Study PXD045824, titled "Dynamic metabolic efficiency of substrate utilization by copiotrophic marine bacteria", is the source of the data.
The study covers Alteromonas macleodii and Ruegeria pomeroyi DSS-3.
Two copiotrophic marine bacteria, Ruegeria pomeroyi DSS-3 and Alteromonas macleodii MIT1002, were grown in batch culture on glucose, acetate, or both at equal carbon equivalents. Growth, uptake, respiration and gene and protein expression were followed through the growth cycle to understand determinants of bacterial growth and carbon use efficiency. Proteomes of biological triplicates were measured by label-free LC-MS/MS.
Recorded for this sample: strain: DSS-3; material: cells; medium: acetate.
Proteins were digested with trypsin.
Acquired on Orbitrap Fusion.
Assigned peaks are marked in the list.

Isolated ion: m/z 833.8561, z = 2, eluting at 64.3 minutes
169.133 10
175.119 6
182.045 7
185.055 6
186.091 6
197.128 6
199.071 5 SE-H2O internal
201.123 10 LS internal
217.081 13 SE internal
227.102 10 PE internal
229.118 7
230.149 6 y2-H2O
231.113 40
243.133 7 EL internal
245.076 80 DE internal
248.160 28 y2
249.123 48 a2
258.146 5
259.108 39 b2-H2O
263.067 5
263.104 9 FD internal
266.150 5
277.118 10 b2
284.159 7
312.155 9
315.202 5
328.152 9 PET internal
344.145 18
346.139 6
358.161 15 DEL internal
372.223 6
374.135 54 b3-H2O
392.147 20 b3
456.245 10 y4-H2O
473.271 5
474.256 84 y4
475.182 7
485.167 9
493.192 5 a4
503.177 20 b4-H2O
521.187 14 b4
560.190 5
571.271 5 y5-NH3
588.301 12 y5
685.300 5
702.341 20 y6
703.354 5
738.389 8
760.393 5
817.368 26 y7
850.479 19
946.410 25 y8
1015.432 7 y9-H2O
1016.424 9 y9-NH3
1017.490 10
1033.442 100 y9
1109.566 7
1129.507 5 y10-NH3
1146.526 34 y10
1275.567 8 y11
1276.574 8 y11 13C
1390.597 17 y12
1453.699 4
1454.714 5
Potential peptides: {"EFDELSEDNNPETK": "high"}
Modified residues: none
Mass error: -1.8 ppm
Intensity explained: 76%
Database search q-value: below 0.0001
Source protein: Chaperone protein DnaJ (dnaJ, Q5LWJ5)
Protein's organism: Ruegeria pomeroyi
Residues the ladder does not order: E1-F2, P11-E12, T13-K14
Probably co-isolated: VEDM[Oxidation]PVSVAVDTQGNSIHQTGPAK [z=3] - 229.118 -> b2, 315.202 -> y3, 344.145 -> b3, 372.223 -> y4, 473.271 -> y5, 738.389 -> y7, 1109.566 -> y11, 1453.699 -> y14